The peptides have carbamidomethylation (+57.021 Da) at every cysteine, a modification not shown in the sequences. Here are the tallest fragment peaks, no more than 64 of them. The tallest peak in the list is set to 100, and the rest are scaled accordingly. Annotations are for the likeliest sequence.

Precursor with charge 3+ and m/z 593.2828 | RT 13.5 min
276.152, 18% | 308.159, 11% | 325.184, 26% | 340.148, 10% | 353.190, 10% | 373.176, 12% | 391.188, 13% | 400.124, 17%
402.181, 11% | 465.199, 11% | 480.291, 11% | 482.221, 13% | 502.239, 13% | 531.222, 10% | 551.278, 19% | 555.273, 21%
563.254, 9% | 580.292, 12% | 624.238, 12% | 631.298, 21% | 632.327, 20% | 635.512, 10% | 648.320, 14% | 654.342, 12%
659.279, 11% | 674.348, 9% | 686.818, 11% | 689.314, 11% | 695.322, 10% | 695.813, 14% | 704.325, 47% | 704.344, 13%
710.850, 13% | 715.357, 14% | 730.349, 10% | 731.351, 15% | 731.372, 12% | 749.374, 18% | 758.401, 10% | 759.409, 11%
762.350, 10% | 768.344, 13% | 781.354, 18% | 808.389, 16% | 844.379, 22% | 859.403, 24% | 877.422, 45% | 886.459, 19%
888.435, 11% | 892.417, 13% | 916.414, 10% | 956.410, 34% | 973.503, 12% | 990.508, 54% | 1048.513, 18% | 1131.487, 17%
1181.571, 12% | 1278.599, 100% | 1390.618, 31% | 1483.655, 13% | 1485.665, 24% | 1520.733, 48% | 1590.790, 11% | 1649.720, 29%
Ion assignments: y2 at 276.15; y3-18 at 373.18; y3 at 391.19; internal-CQL at 402.18; b4-18 at 482.22; internal-QLEC at 531.22; y9-17(2+) at 551.28; y5-17 at 631.30; y5 at 648.32; y11-18(2+) at 695.32; y11-17(2+) at 695.81; y11(2+) at 704.33; y6-18 at 731.35; y6 at 749.37; y7-18 at 859.40; y7 at 877.42; y8-17 at 973.50; y8 at 990.51; y10 at 1278.60; y11-17 at 1390.62; b12-17 at 1485.67; y12 at 1520.73
Putative peptide: EQLECQLQTEKDEK [99%]
PTMs: only the fixed ones | Calculated mass: 1776.8200 Da | Matched intensity: 49% | Bonds covered: 9 of 13 | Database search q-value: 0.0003 | Protein: Tax1-binding protein 1 homolog (Tax1bp1, Q3UKC1) | Protein's organism: Mus musculus | Neutral mass: 1776.827 Da | Stretches of unproven order: E1-Q2, C5-Q6, E10-K11, E13-K14

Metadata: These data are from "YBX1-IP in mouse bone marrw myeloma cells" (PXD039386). Source species: Mus musculus. Experimental condition: material: bone marrow myeloma cells; treatment: immunoprecipitation with anti-YBX1 antibody; extract: YBX1 immunoprecipitate, in-gel trypsin digest. Enzyme used for proteolysis: trypsin. MS/MS on Q Exactive HF, fragmentation by CID.